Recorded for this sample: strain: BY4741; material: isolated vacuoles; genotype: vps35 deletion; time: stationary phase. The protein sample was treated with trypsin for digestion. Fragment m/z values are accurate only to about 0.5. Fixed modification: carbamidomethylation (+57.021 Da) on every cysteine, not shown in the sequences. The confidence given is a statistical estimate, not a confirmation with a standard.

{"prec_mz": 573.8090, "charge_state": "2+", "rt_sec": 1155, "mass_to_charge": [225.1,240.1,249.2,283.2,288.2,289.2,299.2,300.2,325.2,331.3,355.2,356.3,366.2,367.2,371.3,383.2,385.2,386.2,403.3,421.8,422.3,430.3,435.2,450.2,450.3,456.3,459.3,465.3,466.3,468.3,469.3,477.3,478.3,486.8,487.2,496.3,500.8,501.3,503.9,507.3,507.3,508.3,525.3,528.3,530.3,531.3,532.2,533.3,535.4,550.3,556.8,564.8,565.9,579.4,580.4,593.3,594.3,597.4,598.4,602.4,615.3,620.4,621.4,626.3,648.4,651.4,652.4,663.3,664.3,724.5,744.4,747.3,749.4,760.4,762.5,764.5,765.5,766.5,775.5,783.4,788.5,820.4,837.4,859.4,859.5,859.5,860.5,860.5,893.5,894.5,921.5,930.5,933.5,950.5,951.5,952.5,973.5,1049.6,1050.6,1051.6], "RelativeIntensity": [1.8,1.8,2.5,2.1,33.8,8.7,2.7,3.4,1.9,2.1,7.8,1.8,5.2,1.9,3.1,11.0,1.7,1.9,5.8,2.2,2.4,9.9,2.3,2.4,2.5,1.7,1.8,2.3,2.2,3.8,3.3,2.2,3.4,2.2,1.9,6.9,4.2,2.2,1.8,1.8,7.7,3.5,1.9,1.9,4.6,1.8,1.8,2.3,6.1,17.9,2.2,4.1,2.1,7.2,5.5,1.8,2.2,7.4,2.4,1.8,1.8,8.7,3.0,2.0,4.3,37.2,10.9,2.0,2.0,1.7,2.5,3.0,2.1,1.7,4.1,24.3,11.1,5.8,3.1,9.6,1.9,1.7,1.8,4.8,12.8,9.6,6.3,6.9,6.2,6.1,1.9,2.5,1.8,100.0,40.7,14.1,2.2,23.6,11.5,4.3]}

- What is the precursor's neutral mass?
  By the relation M = (m/z − 1.00728) × 2, M is 1145.603 Da.

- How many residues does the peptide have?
  The peptide is 10 residues long.

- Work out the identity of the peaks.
  288.2 -> y2+, 403.3 -> y3+, 550.3 -> y4+, 651.4 -> y5+, 764.5 -> y6+, 893.5 -> y7+, 950.5 -> y8+, 1049.6 -> y9+, 383.2 -> b4+, 496.3 -> b5+, 597.4 -> b6+, 744.4 -> b7+, 859.5 -> b8+, 533.3 -> y4-NH3+, 478.3 -> b5-H2O+, 579.4 -> b6-H2O+, 355.2 -> a4+, 468.3 -> a5+, 598.4 -> b6+ 13C, 652.4 -> y5+ 13C, 765.5 -> y6+ 13C, 951.5 -> y8+ 13C, 1050.6 -> y9+ 13C

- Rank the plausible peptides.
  {"PVGELTFDLR": "near certain, 99%"}